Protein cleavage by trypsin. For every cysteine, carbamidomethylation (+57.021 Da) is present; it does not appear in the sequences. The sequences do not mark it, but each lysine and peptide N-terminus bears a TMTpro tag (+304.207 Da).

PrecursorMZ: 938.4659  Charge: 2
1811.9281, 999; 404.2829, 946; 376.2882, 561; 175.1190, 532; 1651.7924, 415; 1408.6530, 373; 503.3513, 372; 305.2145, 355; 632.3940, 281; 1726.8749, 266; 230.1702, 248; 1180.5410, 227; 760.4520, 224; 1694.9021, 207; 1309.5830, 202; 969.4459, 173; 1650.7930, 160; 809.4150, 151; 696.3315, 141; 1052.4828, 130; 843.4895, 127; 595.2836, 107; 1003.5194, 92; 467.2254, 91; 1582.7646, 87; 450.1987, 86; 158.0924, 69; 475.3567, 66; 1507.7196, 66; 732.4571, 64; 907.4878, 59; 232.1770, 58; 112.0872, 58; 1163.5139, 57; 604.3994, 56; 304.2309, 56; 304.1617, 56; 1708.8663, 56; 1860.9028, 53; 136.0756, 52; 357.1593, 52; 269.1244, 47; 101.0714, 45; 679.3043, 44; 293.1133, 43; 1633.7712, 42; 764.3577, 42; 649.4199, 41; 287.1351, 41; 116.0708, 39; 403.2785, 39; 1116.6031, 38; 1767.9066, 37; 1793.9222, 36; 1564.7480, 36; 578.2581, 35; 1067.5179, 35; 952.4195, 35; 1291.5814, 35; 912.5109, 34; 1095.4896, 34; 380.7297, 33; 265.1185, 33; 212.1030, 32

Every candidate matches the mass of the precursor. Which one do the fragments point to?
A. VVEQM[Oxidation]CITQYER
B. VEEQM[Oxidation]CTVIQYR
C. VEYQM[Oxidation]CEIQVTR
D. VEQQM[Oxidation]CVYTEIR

A

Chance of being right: 99%
Fragment assignments: 101.07 (imm(Q)), 112.09 (imm(R-NH3)), 136.08 (imm(Y)), 158.09 (y(1)-NH3), 175.12 (y(1)), 265.12 (int YE-CO), 287.14 (y(2)-NH3), 293.11 (int YE), 304.16 (y(2)), 305.21 (intact tag), 376.29 (a(1)), 404.28 (b(1)), 450.20 (y(3)-NH3), 467.23 (y(3)), 475.36 (a(2)), 503.35 (b(2)), 578.26 (y(4)-NH3), 595.28 (y(4)), 604.40 (a(3)), 632.39 (b(3)), 679.30 (y(5)-NH3), 696.33 (y(5)), 732.46 (a(4)), 760.45 (b(4)), 809.42 (y(6)), 843.49 (b(5)-CH4SO), 907.49 (b(5)), 952.42 (y(7)-NH3), 969.45 (y(7)), 1003.52 (b(6)-CH4SO), 1052.48 (y(8)-CH4SO), 1067.52 (b(6)), 1116.60 (b(7)-CH4SO), 1180.54 (y(9)-CH4SO), 1309.58 (y(10)-CH4SO), 1408.65 (y(11)-CH4SO)